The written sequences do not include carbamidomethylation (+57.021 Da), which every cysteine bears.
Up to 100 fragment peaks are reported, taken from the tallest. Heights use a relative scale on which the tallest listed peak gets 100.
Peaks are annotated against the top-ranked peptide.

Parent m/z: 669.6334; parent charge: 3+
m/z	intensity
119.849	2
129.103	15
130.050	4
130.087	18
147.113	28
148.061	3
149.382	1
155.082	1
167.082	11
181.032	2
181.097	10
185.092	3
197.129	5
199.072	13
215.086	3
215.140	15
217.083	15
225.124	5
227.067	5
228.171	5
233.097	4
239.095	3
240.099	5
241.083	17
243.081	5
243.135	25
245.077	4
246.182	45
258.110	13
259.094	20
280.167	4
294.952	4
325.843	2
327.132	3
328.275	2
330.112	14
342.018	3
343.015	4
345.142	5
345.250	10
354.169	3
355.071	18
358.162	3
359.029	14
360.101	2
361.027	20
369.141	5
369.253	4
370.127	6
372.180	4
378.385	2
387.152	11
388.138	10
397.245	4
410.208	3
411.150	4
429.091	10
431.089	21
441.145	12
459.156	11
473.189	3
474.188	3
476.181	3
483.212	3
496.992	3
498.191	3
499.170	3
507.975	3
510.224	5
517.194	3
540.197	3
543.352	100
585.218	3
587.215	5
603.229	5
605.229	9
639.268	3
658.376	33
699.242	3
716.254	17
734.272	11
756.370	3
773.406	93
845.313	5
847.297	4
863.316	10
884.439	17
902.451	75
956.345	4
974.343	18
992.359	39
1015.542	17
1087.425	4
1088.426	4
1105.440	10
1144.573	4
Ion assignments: y1 = 147.113 | y2 = 246.182 | y3 = 345.250 | y5 = 543.352 | y6 = 658.376 | y7 = 773.406 | y8 = 902.451 | y9 = 1015.542 | y10 = 1144.573 | b5 = 605.229 | b6 = 734.272 | b7 = 863.316 | b8 = 992.359 | b9 = 1105.440 | y1-H2O = 129.103 | y1-NH3 = 130.087 | y2-H2O = 228.171 | y4-NH3++ = 215.140 | y7-NH3 = 756.370 | y8-H2O = 884.439 | b2-H2O = 243.081 | b3-H2O = 330.112 | b4-H2O = 459.156 | b5-H2O = 587.215 | b6-H2O = 716.254 | b7-H2O = 845.313 | b8-H2O = 974.343 | b9-H2O = 1087.425 | b9-NH3 = 1088.426 | a2 = 233.097 | internal-SE-H2O = 199.072 | internal-SE = 217.083 | internal-EL-H2O = 225.124 | internal-ED-H2O = 227.067 | internal-EQ-H2O = 240.099 | internal-EE-H2O = 241.083 | internal-EL = 243.135 | internal-ED = 245.077 | internal-EQ = 258.110 | internal-EE = 259.094 | internal-SEQ-H2O = 327.132 | internal-SEQ = 345.142 | internal-EEL-H2O = 354.169 | internal-LED = 358.162 | internal-EQE-H2O = 369.141 | internal-EEE-H2O = 370.127 | internal-EEL = 372.180 | internal-EQE = 387.152 | internal-EEE = 388.138 | internal-PTVV = 397.245 | internal-LEDD = 473.189 | internal-SEQE = 474.188 | internal-MSEQ = 476.181
Proposed peptide: EMSEQEEELEDDPTVVK
Match confidence: 99%
Modifications: none
Chemical formula: C82H131N19O37S
Matched intensity: 79%
Bonds covered: 11 of 16
Source protein: Mitochondrial transcription rescue factor 1 (MTRES1, Q9P0P8)

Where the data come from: Organism(s): Homo sapiens. Precursors were fragmented using HCD.